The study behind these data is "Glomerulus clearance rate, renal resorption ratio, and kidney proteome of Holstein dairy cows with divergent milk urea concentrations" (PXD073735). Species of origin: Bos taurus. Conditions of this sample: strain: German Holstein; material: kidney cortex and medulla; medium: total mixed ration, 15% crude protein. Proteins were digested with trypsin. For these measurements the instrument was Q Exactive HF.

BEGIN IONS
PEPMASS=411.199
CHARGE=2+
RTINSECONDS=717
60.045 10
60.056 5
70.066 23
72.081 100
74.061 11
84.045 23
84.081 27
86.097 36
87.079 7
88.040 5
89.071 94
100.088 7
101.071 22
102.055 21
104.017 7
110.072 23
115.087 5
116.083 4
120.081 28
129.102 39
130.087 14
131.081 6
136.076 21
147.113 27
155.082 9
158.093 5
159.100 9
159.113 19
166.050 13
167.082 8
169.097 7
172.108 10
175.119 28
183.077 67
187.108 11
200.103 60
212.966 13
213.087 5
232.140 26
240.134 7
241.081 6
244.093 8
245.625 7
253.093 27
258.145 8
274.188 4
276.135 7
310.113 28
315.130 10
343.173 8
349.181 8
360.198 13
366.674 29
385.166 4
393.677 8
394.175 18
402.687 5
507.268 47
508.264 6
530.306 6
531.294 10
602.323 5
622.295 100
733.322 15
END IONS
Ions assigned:
175.119	y1 +R
232.140	y2 +G
360.198	y3 +Q
507.268	y4 +F
622.295	y5 +D
200.103	b2 +AQ
315.130	b3 +D
158.093	y1-17
343.173	y3-17
245.625	y4-17^2+
733.322	y6-17
366.674	y6-18^2+
183.077	b2-17
172.108	a2
402.687	p-17^2+
84.045	immonium Q-17
88.040	immonium D
101.071	immonium Q
120.081	immonium F
Top hit: AQDFQGR
Conf.: 98%
Mods: none | Chemical formula: C34H52N12O12 | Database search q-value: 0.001 | Source protein: Polymeric immunoglobulin receptor (PIGR, P81265) | Residues: 290-296 | Protein's organism: Bos taurus | Observed mass: 820.383 Da | Residues the ladder does not order: A1-Q2